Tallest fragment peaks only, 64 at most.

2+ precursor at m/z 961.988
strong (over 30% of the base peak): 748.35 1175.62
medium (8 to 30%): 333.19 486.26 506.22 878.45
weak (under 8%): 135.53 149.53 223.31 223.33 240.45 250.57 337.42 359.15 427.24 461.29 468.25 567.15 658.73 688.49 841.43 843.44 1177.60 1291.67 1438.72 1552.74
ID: LEKDFDPSIGC(+57.02)SIKWK
Estimated confidence: 90%
Mods: carbamidomethylation on C11 | Elemental formula: C87H135N21O26S | Monoisotopic mass: 1921.9608 Da | Matched intensity: 79% | Backbone bonds with an ion: 6 of 15 | From protein: Thioredoxin domain-containing protein (NVIE_011030, A0A060HQ75) | Species: Nitrososphaera viennensis | Measured neutral mass: 1921.961 Da | Stretches of unproven order: L1-K3, F5-D6, P7-I9, G10-I13, W15-K16
Assigned peaks: 333.19: y2; 461.29: y3; 468.25: b4-18; 486.26: b4; 506.22: int. KDFD; 748.35: b6; 878.45: y7; 1175.62: y10; 1552.74: y13

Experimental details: Material from Nitrososphaera viennensis EN76 was analysed. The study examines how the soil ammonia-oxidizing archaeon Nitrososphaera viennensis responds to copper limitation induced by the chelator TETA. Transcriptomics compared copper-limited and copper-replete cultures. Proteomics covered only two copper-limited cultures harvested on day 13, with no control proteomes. Proteins were subjected to digestion with trypsin. MS/MS acquired on Q Exactive Plus. Processing: isotope clusters collapsed and converted to charge 1; other peaks left as measured.